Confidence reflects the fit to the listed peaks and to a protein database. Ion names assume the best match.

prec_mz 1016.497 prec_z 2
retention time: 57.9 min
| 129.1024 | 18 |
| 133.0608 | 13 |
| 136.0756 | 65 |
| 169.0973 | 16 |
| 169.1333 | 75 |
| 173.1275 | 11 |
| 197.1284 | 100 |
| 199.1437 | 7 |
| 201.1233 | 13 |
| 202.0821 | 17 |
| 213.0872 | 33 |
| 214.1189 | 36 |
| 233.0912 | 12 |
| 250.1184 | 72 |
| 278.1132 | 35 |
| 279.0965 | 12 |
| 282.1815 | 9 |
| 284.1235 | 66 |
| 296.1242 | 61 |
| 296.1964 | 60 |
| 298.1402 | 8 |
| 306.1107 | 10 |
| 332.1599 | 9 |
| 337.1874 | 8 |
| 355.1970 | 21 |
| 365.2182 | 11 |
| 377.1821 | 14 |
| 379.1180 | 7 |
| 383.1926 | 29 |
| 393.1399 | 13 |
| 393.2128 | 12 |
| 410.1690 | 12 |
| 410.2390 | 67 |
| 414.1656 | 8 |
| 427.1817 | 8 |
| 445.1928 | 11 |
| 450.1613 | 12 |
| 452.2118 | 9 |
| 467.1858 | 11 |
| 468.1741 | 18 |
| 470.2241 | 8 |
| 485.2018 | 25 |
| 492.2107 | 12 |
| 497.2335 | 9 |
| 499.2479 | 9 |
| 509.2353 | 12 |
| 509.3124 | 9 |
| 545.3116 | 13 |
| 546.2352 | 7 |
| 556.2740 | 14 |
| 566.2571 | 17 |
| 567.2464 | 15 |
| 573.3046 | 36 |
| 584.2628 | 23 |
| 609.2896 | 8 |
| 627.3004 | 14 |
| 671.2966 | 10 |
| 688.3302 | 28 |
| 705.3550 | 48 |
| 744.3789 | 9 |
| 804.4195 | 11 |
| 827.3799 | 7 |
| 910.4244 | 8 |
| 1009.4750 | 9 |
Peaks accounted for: 133.0608 = y1 +N | 296.1242 = y2 +Y | 410.1690 = y3 +N | 509.2353 = y4 +V | 705.3550 = y6 +PV | 804.4195 = y7 +V | 202.0821 = b2 +SN | 414.1656 = b4 +PD | 485.2018 = b5 +A | 584.2628 = b6 +V | 671.2966 = b7 +S | 278.1132 = y2-H2O | 279.0965 = y2-NH3 | 393.1399 = y3-NH3 | 492.2107 = y4-NH3 | 688.3302 = y6-NH3 | 467.1858 = b5-H2O | 468.1741 = b5-NH3 | 566.2571 = b6-H2O | 567.2464 = b6-NH3 | 556.2740 = a6 | 284.1235 = int(PDA) | 296.1964 = int(VVP) | 377.1821 = int(VNY) | 383.1926 = int(PDAV) | 410.2390 = int(PVVN) | 445.1928 = int(SLED) | 470.2241 = int(PDAVS) | 573.3046 = int(PVVNY) | 136.0756 = immonium Y
Best candidate: SNPDAVSLEDTVVPVVNYN, firm
Calculated monoisotopic mass: 2030.9797 Da
Intensity explained: 56%
Order taken from the database: S1-N2, P3-D4, L8-V12, P14-V15

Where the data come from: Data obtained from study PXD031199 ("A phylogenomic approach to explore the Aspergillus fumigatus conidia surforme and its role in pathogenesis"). Experimental condition: material: conidial surface peptides (trypsin shaving); medium: potato dextrose agar. The digestion used trypsin. MS/MS acquired on Q Exactive HF.